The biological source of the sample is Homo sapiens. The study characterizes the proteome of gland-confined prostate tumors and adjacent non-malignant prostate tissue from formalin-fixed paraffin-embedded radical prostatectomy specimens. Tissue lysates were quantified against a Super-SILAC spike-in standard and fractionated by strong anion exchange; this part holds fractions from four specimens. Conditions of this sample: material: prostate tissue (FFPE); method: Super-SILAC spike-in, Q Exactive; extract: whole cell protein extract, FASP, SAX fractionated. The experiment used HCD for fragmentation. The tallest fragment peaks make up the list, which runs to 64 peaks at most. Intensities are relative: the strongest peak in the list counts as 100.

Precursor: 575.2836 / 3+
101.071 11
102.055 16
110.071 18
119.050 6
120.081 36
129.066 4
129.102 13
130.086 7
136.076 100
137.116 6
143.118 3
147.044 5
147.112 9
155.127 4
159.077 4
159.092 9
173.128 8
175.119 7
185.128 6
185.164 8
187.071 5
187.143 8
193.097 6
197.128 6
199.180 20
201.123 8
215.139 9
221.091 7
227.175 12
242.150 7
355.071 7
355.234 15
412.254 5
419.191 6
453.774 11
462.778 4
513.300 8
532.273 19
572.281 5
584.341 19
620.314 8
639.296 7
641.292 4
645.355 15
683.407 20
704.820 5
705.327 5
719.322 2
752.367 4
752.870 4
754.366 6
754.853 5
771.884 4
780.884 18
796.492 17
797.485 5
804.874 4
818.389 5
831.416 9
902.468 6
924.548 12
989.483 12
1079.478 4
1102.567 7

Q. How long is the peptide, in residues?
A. 15 residues.

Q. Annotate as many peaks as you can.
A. y3 +RDE at 419.191, y4 +L at 532.273, y5 +L at 645.355, y7 +GE at 831.416, y8 +A at 902.468, y9 +S at 989.483, y10 +L at 1102.567, y11^2+ +H at 620.314, y13^2+ +YT at 752.367, y14^2+ +G at 780.884, b2 +YG at 221.091, b10 at 1079.478, y14-18^2+ at 771.884, a2 at 193.097, Imm-E at 102.055, Imm-H at 110.071, Imm-Y at 136.076, y13^2+ 13C at 752.870

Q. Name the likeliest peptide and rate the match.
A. YGYTHLSAGELLRDE [high, 99%]

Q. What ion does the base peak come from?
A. m/z 136.076 is Imm-Y: the immonium ion of tyrosine.

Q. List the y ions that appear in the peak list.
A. y3, y4, y5, y7, y8, y9, y10, y11, y13 and y14.